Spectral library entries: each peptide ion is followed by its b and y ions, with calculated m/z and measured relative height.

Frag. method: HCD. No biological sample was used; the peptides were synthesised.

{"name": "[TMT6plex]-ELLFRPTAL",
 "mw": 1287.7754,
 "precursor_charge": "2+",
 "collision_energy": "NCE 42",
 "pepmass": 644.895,
 "msms": [[132.102, 130, "y1"], [203.139, 130, "y2"], [304.187, 110, "y3"], [359.213, 840, "b1"], [401.239, 340, "y4"], [444.779, 340, "b5(2+)"], [472.297, 810, "b2"], [493.305, 20, "b6(2+)"], [543.829, 50, "b7(2+)"], [579.348, 40, "b8(2+)"], [585.381, 1000, "b3"], [704.409, 140, "y6"], [732.449, 290, "b4"], [817.493, 150, "y7"], [888.550, 20, "b5"], [930.577, 190, "y8"], [1086.651, 20, "b7"]]}

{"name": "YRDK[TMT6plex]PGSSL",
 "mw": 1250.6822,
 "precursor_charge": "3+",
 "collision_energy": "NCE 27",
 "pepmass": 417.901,
 "msms": [[132.102, 370, "y1"], [219.134, 220, "y2"], [396.732, 420, "b4(2+)"], [435.199, 70, "b3"], [445.258, 40, "b5(2+)"], [460.240, 70, "y5"], [473.769, 380, "b6(2+)"], [517.285, 730, "b7(2+)"], [560.801, 1000, "b8(2+)"]]}

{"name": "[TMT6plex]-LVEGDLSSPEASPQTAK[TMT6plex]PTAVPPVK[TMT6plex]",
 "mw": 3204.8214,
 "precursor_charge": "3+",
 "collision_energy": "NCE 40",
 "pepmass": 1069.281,
 "msms": [[343.254, 220, "b1"], [376.276, 200, "y1"], [442.323, 130, "b2"], [475.344, 30, "y2"], [571.365, 130, "b3"], [572.397, 210, "y3"], [628.387, 30, "b4"], [669.450, 1000, "y4"], [697.960, 20, "y9(2+)"], [733.479, 10, "y10(2+)"], [743.414, 360, "b5"], [768.518, 50, "y5"], [784.003, 10, "y11(2+)"], [839.555, 20, "y6"], [856.498, 110, "b6"], [896.558, 40, "y13(2+)"], [940.603, 10, "y7"], [943.530, 130, "b7"], [1030.562, 140, "b8"], [1037.656, 100, "y8"], [1085.094, 70, "b17(2+)"], [1184.144, 20, "b19(2+)"], [1219.663, 20, "b20(2+)"], [1256.657, 60, "b10"], [1327.694, 50, "b11"], [1414.726, 60, "b12"]]}

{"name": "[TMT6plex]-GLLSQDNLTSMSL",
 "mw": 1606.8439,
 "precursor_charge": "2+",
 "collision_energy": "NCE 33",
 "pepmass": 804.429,
 "msms": [[219.134, 400, "y2"], [350.174, 90, "y3"], [400.276, 200, "b2"], [513.360, 560, "b3"], [600.392, 340, "b4"], [728.450, 260, "b5"], [843.477, 540, "b6"], [957.520, 1000, "b7"], [1070.604, 350, "b8"], [1171.652, 170, "b9"], [1258.684, 110, "b10"]]}

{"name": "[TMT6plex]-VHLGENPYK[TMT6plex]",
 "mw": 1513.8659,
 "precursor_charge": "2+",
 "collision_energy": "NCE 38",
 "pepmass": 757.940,
 "msms": [[329.239, 810, "b1"], [376.276, 580, "y1"], [440.242, 190, "y5(2+)"], [466.298, 780, "b2"], [579.382, 330, "b3"], [636.392, 1000, "y3"], [750.435, 600, "y4"], [765.446, 180, "b5"], [879.477, 430, "y5"], [936.499, 710, "y6"], [1049.583, 220, "y7"], [1186.642, 320, "y8"]]}

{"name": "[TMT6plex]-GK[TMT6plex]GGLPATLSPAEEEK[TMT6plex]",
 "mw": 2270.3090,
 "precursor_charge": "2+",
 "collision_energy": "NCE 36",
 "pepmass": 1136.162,
 "msms": [[287.192, 40, "b1"], [376.276, 600, "y1"], [505.318, 390, "y2"], [570.861, 80, "b8(2+)"], [627.403, 70, "b9(2+)"], [634.361, 350, "y3"], [644.450, 280, "b2"], [670.919, 110, "b10(2+)"], [701.471, 120, "b3"], [754.964, 20, "b12(2+)"], [758.492, 430, "b4"], [763.404, 160, "y4"], [819.485, 60, "b13(2+)"], [834.441, 50, "y5"], [871.577, 1000, "b5"], [884.006, 40, "b14(2+)"], [931.493, 860, "y6"], [948.528, 40, "b15(2+)"], [968.629, 30, "b6"], [993.070, 90, "y15(2+)"], [1018.525, 520, "y7"], [1039.666, 230, "b7"], [1131.609, 180, "y8"], [1140.714, 230, "b8"], [1232.657, 200, "y9"], [1253.798, 350, "b9"], [1303.694, 50, "y10"], [1340.830, 380, "b10"], [1400.747, 730, "y11"], [1508.920, 70, "b12"], [1513.831, 40, "y12"], [1627.874, 90, "y14"], [1637.963, 90, "b13"], [1767.005, 50, "b14"], [1896.048, 50, "b15"]]}

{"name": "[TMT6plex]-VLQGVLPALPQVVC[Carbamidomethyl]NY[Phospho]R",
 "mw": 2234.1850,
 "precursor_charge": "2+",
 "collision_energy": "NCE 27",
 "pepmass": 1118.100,
 "msms": [[175.119, 50, "y1"], [329.239, 320, "b1"], [442.323, 230, "b2"], [570.381, 250, "b3"], [627.403, 130, "b4"], [692.222, 90, "y4"], [726.471, 470, "b5"], [791.291, 90, "y5"], [839.555, 1000, "b6"], [890.359, 50, "y6"], [1007.645, 140, "b8"], [1115.470, 570, "y8"], [1120.729, 490, "b9"], [1228.554, 80, "y9"], [1299.592, 40, "y10"], [1345.840, 60, "b11"], [1396.644, 700, "y11"], [1444.909, 70, "b12"], [1509.728, 180, "y12"], [1543.977, 40, "b13"], [1608.797, 40, "y13"], [1665.818, 130, "y14"], [1906.961, 50, "y16"]]}

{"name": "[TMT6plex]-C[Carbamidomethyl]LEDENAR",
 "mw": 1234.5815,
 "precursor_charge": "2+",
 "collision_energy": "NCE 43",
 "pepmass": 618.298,
 "msms": [[175.119, 810, "y1"], [246.156, 140, "y2"], [360.199, 370, "y3"], [390.201, 650, "b1"], [489.242, 1000, "y4"], [503.285, 330, "b2"], [632.328, 350, "b3"], [733.311, 150, "y6"], [747.354, 880, "b4"], [846.395, 210, "y7"], [876.397, 360, "b5"], [990.440, 220, "b6"]]}